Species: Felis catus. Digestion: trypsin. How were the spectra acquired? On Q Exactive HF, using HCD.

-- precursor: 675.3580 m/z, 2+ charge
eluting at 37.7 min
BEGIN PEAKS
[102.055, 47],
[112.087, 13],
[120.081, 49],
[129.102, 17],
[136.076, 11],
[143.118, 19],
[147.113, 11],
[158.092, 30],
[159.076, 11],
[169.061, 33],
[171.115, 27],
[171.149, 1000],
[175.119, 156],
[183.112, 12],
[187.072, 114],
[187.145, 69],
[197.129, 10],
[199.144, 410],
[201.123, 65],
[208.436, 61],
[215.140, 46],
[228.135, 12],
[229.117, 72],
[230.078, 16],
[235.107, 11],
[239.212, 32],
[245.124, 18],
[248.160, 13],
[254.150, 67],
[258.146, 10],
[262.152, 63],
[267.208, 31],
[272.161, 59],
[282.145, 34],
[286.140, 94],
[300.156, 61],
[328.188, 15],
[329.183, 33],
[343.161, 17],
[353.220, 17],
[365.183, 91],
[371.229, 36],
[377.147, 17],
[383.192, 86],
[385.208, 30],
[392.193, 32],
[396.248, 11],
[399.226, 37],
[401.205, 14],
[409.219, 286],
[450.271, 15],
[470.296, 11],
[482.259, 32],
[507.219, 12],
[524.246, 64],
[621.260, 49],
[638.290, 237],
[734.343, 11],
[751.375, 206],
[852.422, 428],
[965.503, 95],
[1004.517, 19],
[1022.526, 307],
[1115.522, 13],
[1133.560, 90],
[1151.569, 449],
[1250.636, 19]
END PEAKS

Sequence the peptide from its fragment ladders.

The precursor's neutral mass is 1348.701 Da, given m/z 675.3580 and charge 2+.

y series, C-terminal end first, starting from the mass of water plus a proton (19.018):
y1 175.119: +156.101 = R
y2 262.152: +87.033 = S
y3 409.219: +147.067 = F
y4 524.246: +115.027 = D
y5 638.290: +114.044 = N
y6 751.375: +113.085 = L/I
y7 852.422: +101.047 = T
y8 965.503: +113.081 = L/I
y9 1022.526: +57.023 = G
y10 1151.569: +129.043 = E
y11 1250.636: +99.067 = V
From the last y ion to the intact peptide (MH+): 99.07 = V

b ladder (N-terminus first), start = proton (1.007):
b2 199.144: +198.137 = a mass that would fit V + V
b3 328.188: +129.044 = E
b4 385.208: +57.020 = G

The assignment is VVEGLTINDFSR, and calculation gives its mass as 1348.699 Da. Telling L from I takes more than these masses.

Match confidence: almost certain, 99%
Peaks accounted for: {"102.055": "immonium E", "112.087": "immonium R-NH3", "120.081": "immonium F", "158.092": "y(1)-NH3", "159.076": "EG-CO internal", "169.061": "EG-H2O internal", "171.149": "a(2)", "175.119": "y(1)", "187.072": "EG internal", "187.145": "LT-CO internal", "197.129": "LT-H2O internal", "199.144": "b(2)", "201.123": "VE-CO internal", "215.140": "LT internal", "228.135": "IN internal", "229.117": "VE internal", "230.078": "ND internal", "235.107": "FS internal", "245.124": "y(2)-NH3", "254.150": "GLT-H2O internal", "262.152": "y(2)", "272.161": "GLT internal", "282.145": "EGL-H2O internal", "286.140": "VEG internal", "300.156": "EGL internal", "328.188": "b(3)", "329.183": "TIN internal", "343.161": "IND internal", "377.147": "NDF internal", "385.208": "b(4)", "392.193": "y(3)-NH3", "399.226": "VEGL internal", "401.205": "EGLT internal", "409.219": "y(3)", "507.219": "y(4)-NH3", "524.246": "y(4)", "621.260": "y(5)-NH3", "638.290": "y(5)", "734.343": "y(6)-NH3", "751.375": "y(6)", "852.422": "y(7)", "965.503": "y(8)", "1004.517": "y(9)-H2O", "1022.526": "y(9)", "1133.560": "y(10)-H2O", "1151.569": "y(10)", "1250.636": "y(11)"}